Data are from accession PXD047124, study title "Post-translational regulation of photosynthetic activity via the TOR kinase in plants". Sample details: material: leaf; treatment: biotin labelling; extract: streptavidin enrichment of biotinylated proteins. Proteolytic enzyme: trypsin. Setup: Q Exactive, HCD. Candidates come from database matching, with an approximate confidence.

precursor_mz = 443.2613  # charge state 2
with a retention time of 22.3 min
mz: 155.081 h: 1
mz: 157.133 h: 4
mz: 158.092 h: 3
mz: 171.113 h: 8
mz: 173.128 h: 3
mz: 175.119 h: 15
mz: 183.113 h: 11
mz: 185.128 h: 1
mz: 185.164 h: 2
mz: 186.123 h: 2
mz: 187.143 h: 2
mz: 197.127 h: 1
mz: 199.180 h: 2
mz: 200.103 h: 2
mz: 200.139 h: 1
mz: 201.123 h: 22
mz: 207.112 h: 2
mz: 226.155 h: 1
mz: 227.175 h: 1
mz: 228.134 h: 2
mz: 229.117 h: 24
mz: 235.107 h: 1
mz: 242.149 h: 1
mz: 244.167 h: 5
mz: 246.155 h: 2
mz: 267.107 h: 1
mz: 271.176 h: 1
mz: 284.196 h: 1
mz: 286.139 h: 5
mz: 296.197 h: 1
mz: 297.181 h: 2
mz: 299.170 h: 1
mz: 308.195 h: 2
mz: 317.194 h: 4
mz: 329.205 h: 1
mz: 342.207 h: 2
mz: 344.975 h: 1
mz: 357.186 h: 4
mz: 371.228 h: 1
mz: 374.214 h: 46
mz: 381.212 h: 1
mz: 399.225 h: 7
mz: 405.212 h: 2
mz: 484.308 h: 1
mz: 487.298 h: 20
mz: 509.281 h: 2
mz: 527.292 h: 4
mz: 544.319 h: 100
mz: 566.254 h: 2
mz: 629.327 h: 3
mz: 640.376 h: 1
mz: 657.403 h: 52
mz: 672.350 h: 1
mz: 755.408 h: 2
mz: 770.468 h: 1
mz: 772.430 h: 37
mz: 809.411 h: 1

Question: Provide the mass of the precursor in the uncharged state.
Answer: First m/z − 1.00728, then × 2: 884.508 Da.

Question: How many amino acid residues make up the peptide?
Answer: Residues: 9.

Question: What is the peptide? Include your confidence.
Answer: LDIGIGAAR [0.99]

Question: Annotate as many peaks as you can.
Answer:
- 175.119: y1
- 246.155: y2
- 317.194: y3
- 374.214: y4
- 487.298: y5
- 544.319: y6
- 657.403: y7
- 329.205: y7^2+
- 772.430: y8
- 229.117: b2
- 399.225: b4
- 158.092: y1-NH3
- 357.186: y4-NH3
- 527.292: y6-NH3
- 755.408: y8-NH3
- 381.212: b4-H2O
- 201.123: a2
- 371.228: a4
- 171.113: internal IG
- 200.103: internal GAA
- 228.134: internal GIG
- 242.149: internal IGA
- 284.196: internal IGI
- 286.139: internal DIG
- 299.170: internal GIGA

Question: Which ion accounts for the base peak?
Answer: The peak at m/z 544.319 is assigned to y6, which represents the last 6 residues (GIGAAR), charge 1+.

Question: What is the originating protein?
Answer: non-specific serine/threonine protein kinase (LOC104238881, A0A1U7XHZ6, Nicotiana sylvestris), residues 631 to 639 (shared; other genes: 1).